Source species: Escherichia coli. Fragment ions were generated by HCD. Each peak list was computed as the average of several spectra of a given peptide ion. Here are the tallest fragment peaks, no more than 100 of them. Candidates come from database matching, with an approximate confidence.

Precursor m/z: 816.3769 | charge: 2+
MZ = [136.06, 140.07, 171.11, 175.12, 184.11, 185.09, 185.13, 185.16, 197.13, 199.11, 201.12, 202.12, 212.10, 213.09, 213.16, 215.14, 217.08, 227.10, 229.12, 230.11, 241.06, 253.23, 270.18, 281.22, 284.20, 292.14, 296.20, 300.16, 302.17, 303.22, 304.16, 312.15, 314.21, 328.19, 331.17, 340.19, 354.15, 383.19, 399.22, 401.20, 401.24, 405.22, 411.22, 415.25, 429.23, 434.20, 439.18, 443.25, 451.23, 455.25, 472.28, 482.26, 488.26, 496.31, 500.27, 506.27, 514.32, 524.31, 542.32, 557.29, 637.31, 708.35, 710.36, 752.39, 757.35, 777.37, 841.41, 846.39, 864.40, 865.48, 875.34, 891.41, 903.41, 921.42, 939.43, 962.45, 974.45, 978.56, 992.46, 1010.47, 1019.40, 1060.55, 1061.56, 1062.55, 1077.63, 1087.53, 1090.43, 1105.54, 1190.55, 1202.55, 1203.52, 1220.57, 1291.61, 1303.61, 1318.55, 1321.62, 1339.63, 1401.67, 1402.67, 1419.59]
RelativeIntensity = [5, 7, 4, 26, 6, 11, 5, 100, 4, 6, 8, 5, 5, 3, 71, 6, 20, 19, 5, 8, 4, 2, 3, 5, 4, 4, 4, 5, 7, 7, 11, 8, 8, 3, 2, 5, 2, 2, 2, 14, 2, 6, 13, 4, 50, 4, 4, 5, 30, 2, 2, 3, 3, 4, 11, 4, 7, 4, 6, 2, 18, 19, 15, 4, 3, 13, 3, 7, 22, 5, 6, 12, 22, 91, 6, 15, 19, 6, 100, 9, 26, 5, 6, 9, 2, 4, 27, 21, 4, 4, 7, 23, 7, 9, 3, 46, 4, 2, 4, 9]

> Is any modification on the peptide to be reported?
Yes, the peptide has phosphorylation on S9.

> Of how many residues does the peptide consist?
Residues: 14.

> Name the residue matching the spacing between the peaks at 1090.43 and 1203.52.
Spacing 113.09 -> leucine or isoleucine (L/I), residue mass 113.08.

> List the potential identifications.
VITDIAGSS[Phospho]AWFER
Probability correct: 98%

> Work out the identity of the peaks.
mz,ion
185.16,a(2)
992.46,y(9)-H3PO4
921.42,y(8)-H3PO4
213.16,b(2)
429.23,b(4)
1321.62,y(12)-H3PO4
451.23,y(3)
1090.43,y(9)
175.12,y(1)
1019.40,y(8)
1220.57,y(11)-H3PO4
864.40,y(7)-H3PO4
1105.54,y(10)-H3PO4
217.08,int TD
708.35,y(5)
637.31,y(4)
401.20,int TDIA
777.37,y(6)-H3PO4
411.22,b(4)-H2O
304.16,y(2)
1419.59,y(12)
314.21,b(3)
201.12,int DI-CO
1203.52,y(10)
514.32,a(5)
215.14,int IT
542.32,b(5)
875.34,y(6)
185.13,int IA
229.12,int DI
443.25,int ITDI
300.16,int DIA
524.31,b(5)-H2O
434.20,y(3)-NH3
296.20,b(3)-H2O
197.13,int IT-H2O
1318.55,y(11)
401.24,a(4)

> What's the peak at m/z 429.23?
The m/z 429.23 peak is b(4), meaning the first 4 residues (VITD), charge 1+.

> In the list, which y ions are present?
y1, y2, y3, y4, y5, y6, y8, y9, y10, y11 and y12.